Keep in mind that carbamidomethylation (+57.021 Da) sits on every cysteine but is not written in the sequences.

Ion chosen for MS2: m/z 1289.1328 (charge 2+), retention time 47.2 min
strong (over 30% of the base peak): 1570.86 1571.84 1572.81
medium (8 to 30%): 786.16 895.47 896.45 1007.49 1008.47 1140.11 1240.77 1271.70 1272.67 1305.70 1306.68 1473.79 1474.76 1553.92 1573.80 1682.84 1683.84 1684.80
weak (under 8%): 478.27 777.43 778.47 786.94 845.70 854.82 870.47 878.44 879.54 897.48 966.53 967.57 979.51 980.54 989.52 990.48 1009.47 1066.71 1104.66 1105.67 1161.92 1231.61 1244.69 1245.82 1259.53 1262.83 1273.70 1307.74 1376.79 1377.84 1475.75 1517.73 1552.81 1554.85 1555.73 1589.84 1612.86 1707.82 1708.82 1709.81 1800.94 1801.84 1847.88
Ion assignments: 895.47 (y11), 966.53 (y12), 1305.70 (y15), 1376.79 (y16), 1473.79 (y17), 1570.86 (y18), 786.16 (y18²⁺), 1707.82 (y19), 870.47 (b7), 1007.49 (b8), 1104.66 (b9), 1272.67 (b11), 1682.84 (b15), 878.44 (y11-NH3), 1552.81 (y18-H2O), 989.52 (b8-H2O), 979.51 (a8), 1244.69 (a11), 879.54 (y11-NH3 iso1), 896.45 (y11 iso1), 967.57 (y12 iso1), 1273.70 (b11 iso1), 1306.68 (y15 iso1), 1377.84 (y16 iso1)
Assignment: AVEFFFEHPPAPNQAPPAAGGGAAAR (probable, 90%)
PTMs: none
Molecular formula: C118H169N33O33
Calculated mass: 2576.2561 Da
Mass error: -1.9 ppm
Share of listed intensity explained: 42%
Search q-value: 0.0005
Protein: Uncharacterized protein (CHLRE_09g406416v5, A0A2K3DF93)
Location: 40-65
Taxon: Chlamydomonas reinhardtii

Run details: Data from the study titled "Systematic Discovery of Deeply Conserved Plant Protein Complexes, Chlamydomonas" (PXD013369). The origin of the sample is Chlamydomonas reinhardtii. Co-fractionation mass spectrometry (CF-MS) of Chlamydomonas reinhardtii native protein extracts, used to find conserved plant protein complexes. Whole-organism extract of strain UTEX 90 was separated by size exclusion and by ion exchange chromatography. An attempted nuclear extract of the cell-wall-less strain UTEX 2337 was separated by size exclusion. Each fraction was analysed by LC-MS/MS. Sample details: run type: fraction series; material: whole cells; fraction: 50. Proteolytic enzyme: trypsin. The peptide ions were fragmented by CID. Fragment masses are of low resolution, good to about 0.5 m/z.